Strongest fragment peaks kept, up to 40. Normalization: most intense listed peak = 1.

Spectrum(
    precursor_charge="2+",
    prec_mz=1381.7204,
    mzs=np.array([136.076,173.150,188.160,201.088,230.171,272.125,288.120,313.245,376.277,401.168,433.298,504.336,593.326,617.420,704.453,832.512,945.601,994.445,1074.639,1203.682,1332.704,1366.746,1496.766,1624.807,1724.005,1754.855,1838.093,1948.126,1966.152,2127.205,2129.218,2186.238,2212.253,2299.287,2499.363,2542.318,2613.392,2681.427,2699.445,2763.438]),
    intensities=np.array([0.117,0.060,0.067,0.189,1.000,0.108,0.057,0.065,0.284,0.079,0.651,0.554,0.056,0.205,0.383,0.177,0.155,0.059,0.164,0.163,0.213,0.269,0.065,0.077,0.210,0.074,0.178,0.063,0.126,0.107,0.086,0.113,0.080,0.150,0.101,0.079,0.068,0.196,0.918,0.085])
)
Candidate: AEAESM(+15.99)YQIK(+229.16)YEELQSLAGK(+229.16)
Estimated probability: 99%
Modifications: oxidation on M6, a TMT 6/10/11-plex tag on K10 and a TMT 6/10/11-plex tag on K20; Intensity explained: 65%; Cleavages seen: 14 of 19; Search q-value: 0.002; From protein: Keratin, type II cytoskeletal 8 (KRT8, P05787); Protein's organism: Homo sapiens; Neutral mass: 2761.426 Da
Annotation: 136.08 is Y immonium, 201.09 is b2+, 230.17 is tag ion, 272.13 is b3+, 288.12 is int. AES, 376.28 is y1+, 401.17 is b4+, 433.30 is y2+, 504.34 is y3+, 617.42 is y4+, 704.45 is y5+, 832.51 is y6+, 945.60 is y7+, 1074.64 is y8+, 1203.68 is y9+, 1332.70 is b10-CH4SO+, 1366.75 is y10+, 1624.81 is b12-CH4SO+, 1724.01 is y11+, 1948.13 is y13-NH3+

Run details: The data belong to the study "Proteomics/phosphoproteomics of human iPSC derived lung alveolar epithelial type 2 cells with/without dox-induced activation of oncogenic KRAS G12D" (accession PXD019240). Sample origin: Homo sapiens. Sample details: strain: iPSC line with NKX2-1 GFP and SFTPC tdTomato reporters; material: iPSC-derived alveolar epithelial type 2 cells; genotype: doxycycline-inducible KRAS G12D in AAVS1; extract: whole proteome; tmt mix: doxycycline vs vehicle. Protein cleavage by trypsin. The data come from Q Exactive HF-X. Note that fragments of known charge are reported as if singly charged.